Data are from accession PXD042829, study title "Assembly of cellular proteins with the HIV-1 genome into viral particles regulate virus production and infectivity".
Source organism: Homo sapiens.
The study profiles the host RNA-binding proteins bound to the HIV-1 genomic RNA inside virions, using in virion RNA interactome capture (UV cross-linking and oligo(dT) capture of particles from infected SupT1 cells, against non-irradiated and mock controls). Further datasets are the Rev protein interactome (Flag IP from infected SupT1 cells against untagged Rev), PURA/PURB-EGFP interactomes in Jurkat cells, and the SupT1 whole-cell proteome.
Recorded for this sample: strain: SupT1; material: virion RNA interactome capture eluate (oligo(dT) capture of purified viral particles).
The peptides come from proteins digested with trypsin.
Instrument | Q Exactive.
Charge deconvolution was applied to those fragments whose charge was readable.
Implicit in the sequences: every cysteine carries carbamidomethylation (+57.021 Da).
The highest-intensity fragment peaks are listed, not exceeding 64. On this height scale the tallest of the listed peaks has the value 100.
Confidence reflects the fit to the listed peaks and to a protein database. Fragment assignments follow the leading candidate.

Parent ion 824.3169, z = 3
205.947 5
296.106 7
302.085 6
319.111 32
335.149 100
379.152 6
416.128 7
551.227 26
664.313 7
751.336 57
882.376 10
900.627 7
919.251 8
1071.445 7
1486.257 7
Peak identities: 551.227: y5; 751.336: y7
Possible peptides:
* HNDMHYECM[Oxidation]TPCQVTSDSDK [speculative]
* HNDM[Oxidation]HYECMTPCQVTSDSDK [speculative]
The doubt is over which residue is modified.
Neutral mass: 2469.929 Da